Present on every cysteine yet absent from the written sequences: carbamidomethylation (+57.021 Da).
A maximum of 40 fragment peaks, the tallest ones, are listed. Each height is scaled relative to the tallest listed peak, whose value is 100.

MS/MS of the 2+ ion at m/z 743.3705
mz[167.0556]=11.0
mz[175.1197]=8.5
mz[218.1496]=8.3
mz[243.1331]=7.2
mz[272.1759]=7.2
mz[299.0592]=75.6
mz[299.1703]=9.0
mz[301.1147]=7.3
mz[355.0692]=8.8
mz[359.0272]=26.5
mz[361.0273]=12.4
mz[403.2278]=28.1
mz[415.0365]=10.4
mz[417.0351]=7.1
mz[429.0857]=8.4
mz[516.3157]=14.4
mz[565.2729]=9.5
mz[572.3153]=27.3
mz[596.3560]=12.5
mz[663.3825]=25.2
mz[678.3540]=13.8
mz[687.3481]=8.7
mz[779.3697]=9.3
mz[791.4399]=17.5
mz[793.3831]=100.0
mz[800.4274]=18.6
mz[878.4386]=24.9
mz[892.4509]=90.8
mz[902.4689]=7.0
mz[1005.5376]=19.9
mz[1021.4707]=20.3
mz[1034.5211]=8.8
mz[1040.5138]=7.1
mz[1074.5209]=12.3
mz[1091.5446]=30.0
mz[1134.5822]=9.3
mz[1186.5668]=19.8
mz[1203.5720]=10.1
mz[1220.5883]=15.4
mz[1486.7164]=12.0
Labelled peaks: 175.1197: y1; 272.1759: a2; 572.3153: y5; 687.3481: y6; 800.4274: y7; 1186.5668: y11
Peptide: LWDDGVIDPAQTR
Chance of being right: 0.90
Not ruled out: none
Molecular formula: C65H100N18O22; Monoisotopic mass: 1484.7260 Da; Precursor error: +0.3 ppm; Share of listed intensity explained: 12%; Backbone bonds with an ion: 5 of 12; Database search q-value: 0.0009; Order not shown by the fragments: L1-W2, D3-V6, P9-T12

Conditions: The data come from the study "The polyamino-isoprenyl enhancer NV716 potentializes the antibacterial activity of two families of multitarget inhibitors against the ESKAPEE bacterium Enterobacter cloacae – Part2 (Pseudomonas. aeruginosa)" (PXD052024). Organism of origin: Pseudomonas aeruginosa BWHPSA046. Conditions of this sample: strain: PAO1; material: total cell lysate; extract: streptavidin enrichment of desthiobiotin-clicked proteins. The protein sample was treated with trypsin for digestion. Source instrument: Q Exactive Plus. Fragment peaks have been charge-reduced to 1+ wherever their charge could be determined.